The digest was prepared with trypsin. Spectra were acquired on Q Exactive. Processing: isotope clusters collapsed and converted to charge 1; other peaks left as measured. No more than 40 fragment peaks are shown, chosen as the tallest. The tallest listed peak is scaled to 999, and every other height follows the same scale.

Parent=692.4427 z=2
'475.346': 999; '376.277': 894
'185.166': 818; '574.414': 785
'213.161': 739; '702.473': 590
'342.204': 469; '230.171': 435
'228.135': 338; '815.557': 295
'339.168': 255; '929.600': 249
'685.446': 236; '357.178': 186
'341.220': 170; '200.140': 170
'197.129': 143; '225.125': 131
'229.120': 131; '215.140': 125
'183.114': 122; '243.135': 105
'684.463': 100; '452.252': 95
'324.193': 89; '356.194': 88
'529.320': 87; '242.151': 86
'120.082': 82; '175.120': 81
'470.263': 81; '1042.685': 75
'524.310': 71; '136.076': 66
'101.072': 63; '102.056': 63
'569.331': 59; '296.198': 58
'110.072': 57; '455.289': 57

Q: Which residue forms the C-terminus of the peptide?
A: Lysine (K).

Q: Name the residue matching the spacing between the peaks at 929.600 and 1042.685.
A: With a residue mass of 113.084, leucine or isoleucine (L/I) matches the gap of 113.085.

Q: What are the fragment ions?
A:
* 376.277 = y1
* 475.346 = y2
* 574.414 = y3
* 702.473 = y4
* 815.557 = y5
* 929.600 = y6
* 1042.685 = y7
* 213.161 = b2
* 342.204 = b3
* 455.289 = b4
* 569.331 = b5
* 684.463 = y4-H2O
* 685.446 = y4-NH3
* 324.193 = b3-H2O
* 185.166 = a2
* 200.140 = int(LN-CO)
* 215.140 = int(EL-CO)
* 225.125 = int(EL-H2O)
* 228.135 = int(LN)
* 229.120 = int(VE)
* 242.151 = int(LQ)
* 243.135 = int(EL)
* 339.168 = int(ELN-H2O)
* 341.220 = int(LNL)
* 356.194 = int(NLQ)
* 357.178 = int(ELN)
* 470.263 = int(ELNL)
* 101.072 = immonium Q
* 102.056 = immonium E
* 230.171 = intact tag

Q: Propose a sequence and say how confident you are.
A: LVELNLQVVK(tmt), 0.99

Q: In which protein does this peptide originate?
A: Phasin (phaP1, Q0KBV4), residues 33 to 42.

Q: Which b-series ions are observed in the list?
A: b2, b3, b4 and b5.

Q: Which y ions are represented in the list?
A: y1, y2, y3, y4, y5, y6 and y7.